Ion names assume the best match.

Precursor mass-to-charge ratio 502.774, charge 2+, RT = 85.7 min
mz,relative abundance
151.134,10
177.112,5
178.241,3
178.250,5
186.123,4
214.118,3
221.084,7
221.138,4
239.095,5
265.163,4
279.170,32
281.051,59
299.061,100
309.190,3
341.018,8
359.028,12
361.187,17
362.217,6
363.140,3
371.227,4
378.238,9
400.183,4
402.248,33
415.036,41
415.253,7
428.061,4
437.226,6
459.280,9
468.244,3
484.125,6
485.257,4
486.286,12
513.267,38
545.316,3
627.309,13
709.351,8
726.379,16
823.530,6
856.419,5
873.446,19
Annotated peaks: 279.170 -> y2 | 378.238 -> y3 | 400.183 -> b4 | 513.267 -> b5 | 627.309 -> b6 | 726.379 -> b7 | 873.446 -> b8 | 709.351 -> b7-NH3 | 856.419 -> b8-NH3 | 361.187 -> internal-NVF
Match: GLDNINVFL
Confidence: 0.99
PTMs: none
Cleavages seen: 5 of 8
Precursor neutral mass: 1003.533 Da
Order not shown by the fragments: G1-N4

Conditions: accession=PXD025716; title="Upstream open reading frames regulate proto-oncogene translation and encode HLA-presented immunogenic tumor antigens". The sample was sourced from Homo sapiens. Sample conditions: material: CD34-enriched hematopoietic progenitor cells from mobilized blood; clinical group: benign (no hematological malignancy); extract: HLA class I peptides (W6/32 immunoaffinity); method: nano-LC-MS/MS, Orbitrap Fusion Lumos, CID, positive. Keep in mind that nobody digested this sample with a protease before measuring it. Acquired with CID fragmentation.